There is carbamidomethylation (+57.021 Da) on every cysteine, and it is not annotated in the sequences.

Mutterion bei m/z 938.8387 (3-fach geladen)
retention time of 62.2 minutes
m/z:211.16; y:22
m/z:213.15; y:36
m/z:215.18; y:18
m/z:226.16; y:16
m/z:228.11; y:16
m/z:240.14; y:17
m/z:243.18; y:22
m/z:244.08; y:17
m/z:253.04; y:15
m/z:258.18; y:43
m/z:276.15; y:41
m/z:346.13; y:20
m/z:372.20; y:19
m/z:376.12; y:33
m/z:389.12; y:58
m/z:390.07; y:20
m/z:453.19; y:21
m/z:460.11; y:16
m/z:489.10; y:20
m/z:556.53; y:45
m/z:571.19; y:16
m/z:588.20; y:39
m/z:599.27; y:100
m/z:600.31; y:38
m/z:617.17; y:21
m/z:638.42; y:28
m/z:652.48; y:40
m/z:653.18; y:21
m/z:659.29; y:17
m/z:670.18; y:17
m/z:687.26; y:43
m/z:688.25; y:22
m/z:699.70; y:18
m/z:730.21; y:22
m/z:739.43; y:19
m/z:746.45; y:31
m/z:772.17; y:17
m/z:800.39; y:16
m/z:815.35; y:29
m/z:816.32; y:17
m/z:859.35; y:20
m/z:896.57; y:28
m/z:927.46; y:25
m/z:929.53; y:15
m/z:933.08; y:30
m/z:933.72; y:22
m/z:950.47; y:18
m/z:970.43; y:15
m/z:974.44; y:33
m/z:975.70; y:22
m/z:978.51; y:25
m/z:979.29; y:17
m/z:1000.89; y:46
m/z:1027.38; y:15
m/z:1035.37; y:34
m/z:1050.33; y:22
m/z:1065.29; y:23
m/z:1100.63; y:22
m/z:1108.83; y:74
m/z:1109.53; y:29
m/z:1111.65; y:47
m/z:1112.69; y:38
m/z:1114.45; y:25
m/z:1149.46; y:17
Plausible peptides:
#1 KNETDVKPDYIISSLHDLFPILEK (99%)
PTMs: none
Calculated monoisotopic mass: 2813.4851 Da
Mass error: +3.3 ppm
Intensity explained: 59%
Cleavages seen: 13 of 23
Organism: Bacillus subtilis
Neutral mass: 2813.494 Da
Fragment matches:
215.18	a2
243.18	b2
276.15	y2
372.20	b3 or y3-NH3
389.12	y3
390.07	y3 isotope
556.53	y9(2+)
571.19	b5-NH3
588.20	b5
599.27	y5
600.31	y5 isotope
652.48	b11(2+)
659.29	a6
670.18	b6-NH3
687.26	b6
688.25	b6 isotope
699.70	y12(2+) or b12-H2O(2+)
746.45	y6
815.35	b7
816.32	b7 isotope
859.35	y7
933.08	prec-H2O(3+)
974.44	y8
978.51	b17(2+)
1000.89	y17(2+)
1027.38	b9
1035.37	b18(2+)
1108.83	b19(2+)
1111.65	y9
1112.69	y9 isotope
1114.45	y19(2+)

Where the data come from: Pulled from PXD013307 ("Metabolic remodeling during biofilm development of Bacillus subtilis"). The biological source of the sample is Bacillus subtilis subsp. subtilis NCIB 3610 = ATCC 6051 = DSM 10. Conditions of this sample: strain: NCIB 3610; material: pellicle biofilm cells; time: 28 h. The proteins underwent trypsin digestion. Fragmentation technique: HCD. The fragment scans are low resolution (about ±0.5 m/z).